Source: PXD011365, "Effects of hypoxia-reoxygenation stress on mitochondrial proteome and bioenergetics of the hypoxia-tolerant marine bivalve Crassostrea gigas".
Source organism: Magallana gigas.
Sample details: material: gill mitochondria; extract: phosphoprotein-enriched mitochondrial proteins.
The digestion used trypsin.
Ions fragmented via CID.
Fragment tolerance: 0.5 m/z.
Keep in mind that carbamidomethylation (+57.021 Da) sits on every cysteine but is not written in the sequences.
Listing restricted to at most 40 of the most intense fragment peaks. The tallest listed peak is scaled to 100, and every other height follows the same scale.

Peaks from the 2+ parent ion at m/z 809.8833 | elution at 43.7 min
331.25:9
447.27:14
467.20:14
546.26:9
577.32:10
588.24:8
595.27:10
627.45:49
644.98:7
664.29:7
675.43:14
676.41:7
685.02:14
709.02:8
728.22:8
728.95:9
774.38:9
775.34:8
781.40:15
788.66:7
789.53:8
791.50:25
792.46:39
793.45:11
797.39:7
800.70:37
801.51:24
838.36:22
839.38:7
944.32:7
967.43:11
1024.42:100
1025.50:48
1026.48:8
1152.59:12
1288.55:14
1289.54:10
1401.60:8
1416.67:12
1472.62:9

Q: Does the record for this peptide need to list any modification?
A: No modifications to list.

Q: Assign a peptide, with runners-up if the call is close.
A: YSDTKGEYSAADIAK
Probability correct: 99%

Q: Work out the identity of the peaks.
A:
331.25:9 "y3"
447.27:14 "unassigned"
467.20:14 "b4"
546.26:9 "unassigned"
577.32:10 "unassigned"
588.24:8 "y6"
595.27:10 "b5"
627.45:49 "y12²⁺"
644.98:7 "b12²⁺"
664.29:7 "unassigned"
675.43:14 "y7"
676.41:7 "y7+i"
685.02:14 "y13²⁺"
709.02:8 "unassigned"
728.22:8 "unassigned"
728.95:9 "unassigned"
774.38:9 "unassigned"
775.34:8 "unassigned"
781.40:15 "b7"
788.66:7 "unassigned"
789.53:8 "unassigned"
791.50:25 "unassigned"
792.46:39 "unassigned"
793.45:11 "unassigned"
797.39:7 "unassigned"
800.70:37 "precursor-H2O²⁺"
801.51:24 "unassigned"
838.36:22 "y8"
839.38:7 "y8+i"
944.32:7 "b8"
967.43:11 "y9"
1024.42:100 "y10"
1025.50:48 "y10+i"
1026.48:8 "unassigned"
1152.59:12 "y11"
1288.55:14 "b12"
1289.54:10 "b12+i"
1401.60:8 "b13"
1416.67:12 "unassigned"
1472.62:9 "b14"

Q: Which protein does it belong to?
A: NDUFAF4-like protein (A0A8W8J0J2), residues 126 to 140 (other genes whose proteins hold it: 1).

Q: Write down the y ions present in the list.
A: y3, y6, y7, y8, y9, y10, y11, y12 and y13.

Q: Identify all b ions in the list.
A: b4, b5, b7, b8, b12, b13 and b14.

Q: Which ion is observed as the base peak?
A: The peak at m/z 1024.42 is assigned to y10, which represents the last 10 residues (GEYSAADIAK), charge 1+.